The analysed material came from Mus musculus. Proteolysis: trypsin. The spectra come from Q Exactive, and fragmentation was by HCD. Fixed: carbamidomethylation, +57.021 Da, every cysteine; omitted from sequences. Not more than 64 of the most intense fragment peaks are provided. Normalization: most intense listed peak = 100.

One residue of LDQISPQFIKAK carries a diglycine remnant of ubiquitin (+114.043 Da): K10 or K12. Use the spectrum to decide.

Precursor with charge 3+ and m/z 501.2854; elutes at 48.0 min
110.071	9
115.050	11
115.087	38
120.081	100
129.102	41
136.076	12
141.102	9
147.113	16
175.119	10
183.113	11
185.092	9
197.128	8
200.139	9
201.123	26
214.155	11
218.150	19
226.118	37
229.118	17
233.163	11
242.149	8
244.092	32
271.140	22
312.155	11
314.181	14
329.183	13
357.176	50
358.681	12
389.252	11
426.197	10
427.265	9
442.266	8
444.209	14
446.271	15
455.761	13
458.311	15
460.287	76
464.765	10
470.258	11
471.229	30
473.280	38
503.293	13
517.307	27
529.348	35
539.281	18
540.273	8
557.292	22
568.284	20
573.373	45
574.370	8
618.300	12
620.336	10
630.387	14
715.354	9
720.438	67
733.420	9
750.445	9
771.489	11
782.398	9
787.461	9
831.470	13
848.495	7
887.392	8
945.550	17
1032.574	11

A modification at K10 accounts for y1 at 147.113 and y2 at 218.150, whereas one at K12 does not. Modification site K10, peptide LDQISPQFIK[GG]AK.

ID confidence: 0.99
Labelled peaks: {"y1": 147.113, "y2": 218.150, "y3": 460.287, "y4": 573.373, "y5": 720.438, "y6": 848.495, "y7": 945.550, "y7++": 473.280, "y8": 1032.574, "b2": 229.118, "b3": 357.176, "b4": 470.258, "b5": 557.292, "b7": 782.398, "y1-H2O": 129.102, "y2-H2O": 200.139, "y6-NH3": 831.470, "y7-NH3++": 464.765, "b5-H2O": 539.281, "b5-NH3": 540.273, "a2": 201.123, "a3": 329.183, "a4": 442.266, "SP internal": 185.092, "QI-CO internal": 214.155, "PQ internal": 226.118, "QI internal": 242.149, "DQ internal": 244.092, "K[GG]A internal": 314.181, "IK[GG]A internal": 427.265, "DQIS internal": 444.209, "FIK[GG] internal": 503.293, "imm F": 120.081}